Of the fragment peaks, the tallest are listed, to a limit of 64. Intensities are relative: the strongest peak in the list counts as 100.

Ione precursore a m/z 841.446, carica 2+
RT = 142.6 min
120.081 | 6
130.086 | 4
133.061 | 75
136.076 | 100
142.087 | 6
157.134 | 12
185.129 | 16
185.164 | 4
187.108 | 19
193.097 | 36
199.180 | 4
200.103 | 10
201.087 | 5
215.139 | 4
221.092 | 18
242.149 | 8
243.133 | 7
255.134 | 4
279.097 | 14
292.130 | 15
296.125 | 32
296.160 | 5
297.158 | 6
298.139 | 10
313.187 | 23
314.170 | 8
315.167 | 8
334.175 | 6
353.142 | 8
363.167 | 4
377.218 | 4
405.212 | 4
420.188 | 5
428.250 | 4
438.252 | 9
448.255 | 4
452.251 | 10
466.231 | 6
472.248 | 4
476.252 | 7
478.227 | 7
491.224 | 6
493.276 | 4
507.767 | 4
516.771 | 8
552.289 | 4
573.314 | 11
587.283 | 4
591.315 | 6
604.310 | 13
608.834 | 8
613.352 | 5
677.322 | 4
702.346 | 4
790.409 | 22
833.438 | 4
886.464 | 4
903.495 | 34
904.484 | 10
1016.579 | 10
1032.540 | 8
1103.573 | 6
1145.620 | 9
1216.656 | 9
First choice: IAQYQK[+58.0055]IIEALGYN
Certainty: 0.75
Close rivals: none of these - 0.25
Labelled peaks: y1+ 133.061, y2+ 296.125, y3+ 353.142, y4+ 466.231, b2+ 185.129, b3+ 313.187, b4+ 476.252, b5+ 604.310, b6+ 790.409, b7+ 903.495, b7++ 452.251, b8+ 1016.579, b9+ 1145.620, b9++ 573.314, b10+ 1216.656, b10++ 608.834, y2-NH3+ 279.097, b3-NH3+ 296.160, b5-NH3+ 587.283, b7-NH3+ 886.464, a2+ 157.134, a4+ 448.255, int. GY-CO 193.097, int. AQ 200.103, int. EA 201.087, int. IE-CO 215.139, int. GY 221.092, int. ALG 242.149, int. IE 243.133, int. QY 292.130, int. IEA 314.170, int. QK[+58.0055] 315.167, int. LGY 334.175, int. AQY 363.167, int. ALGY 405.212, int. QYQ 420.188, int. QK[+58.0055]I 428.250, int. YQK[+58.0055] 478.227, int. AQYQ 491.224, int. YQK[+58.0055]I 591.315, imm Y 136.076

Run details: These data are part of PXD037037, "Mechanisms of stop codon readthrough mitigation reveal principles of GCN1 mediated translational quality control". The study's record names Caenorhabditis elegans and Homo sapiens. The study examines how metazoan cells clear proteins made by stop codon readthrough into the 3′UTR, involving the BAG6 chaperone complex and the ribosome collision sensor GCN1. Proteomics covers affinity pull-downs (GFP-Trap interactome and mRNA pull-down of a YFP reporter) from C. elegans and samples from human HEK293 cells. The digesting enzyme was trypsin. Run on Q Exactive HF, fragmented with HCD.